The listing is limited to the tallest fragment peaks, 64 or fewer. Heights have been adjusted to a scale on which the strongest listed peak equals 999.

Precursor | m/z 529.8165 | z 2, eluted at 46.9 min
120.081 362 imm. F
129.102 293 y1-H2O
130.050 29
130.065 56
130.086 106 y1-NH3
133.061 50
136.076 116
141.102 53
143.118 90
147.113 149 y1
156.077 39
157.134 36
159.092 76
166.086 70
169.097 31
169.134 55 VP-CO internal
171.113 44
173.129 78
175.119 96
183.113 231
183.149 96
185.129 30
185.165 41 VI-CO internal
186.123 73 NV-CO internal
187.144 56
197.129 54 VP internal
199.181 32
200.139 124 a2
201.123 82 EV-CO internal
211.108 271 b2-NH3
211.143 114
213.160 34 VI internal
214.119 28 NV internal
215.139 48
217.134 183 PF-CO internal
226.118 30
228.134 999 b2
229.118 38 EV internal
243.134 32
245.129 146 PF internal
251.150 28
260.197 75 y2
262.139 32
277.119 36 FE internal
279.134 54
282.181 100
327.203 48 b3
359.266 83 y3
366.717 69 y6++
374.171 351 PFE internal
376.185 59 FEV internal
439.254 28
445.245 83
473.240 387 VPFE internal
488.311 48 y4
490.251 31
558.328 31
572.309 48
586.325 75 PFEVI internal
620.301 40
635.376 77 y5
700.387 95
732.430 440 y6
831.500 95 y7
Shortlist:
  LNVPFEVIK [high]
Mods: none
Calculated mass: 1057.6172 Da
Error: +1.2 ppm
Explained intensity: 70%
Backbone bonds with an ion: 7 of 8
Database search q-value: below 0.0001
Observed mass: 1057.618 Da
Cleavage: one end was not made by the enzyme
Stretches of unproven order: L1-N2

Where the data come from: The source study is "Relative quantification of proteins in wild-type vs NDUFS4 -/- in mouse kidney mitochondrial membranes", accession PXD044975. The specimen is from Mus musculus. The sample: material: kidney mitochondrial membranes; genotype: Ndufs4 knockout (-/-); health: Leigh syndrome model; time: age 4-5 weeks. The proteins had been digested by trypsin. Mass spectrometer Q Exactive HF, fragmentation HCD.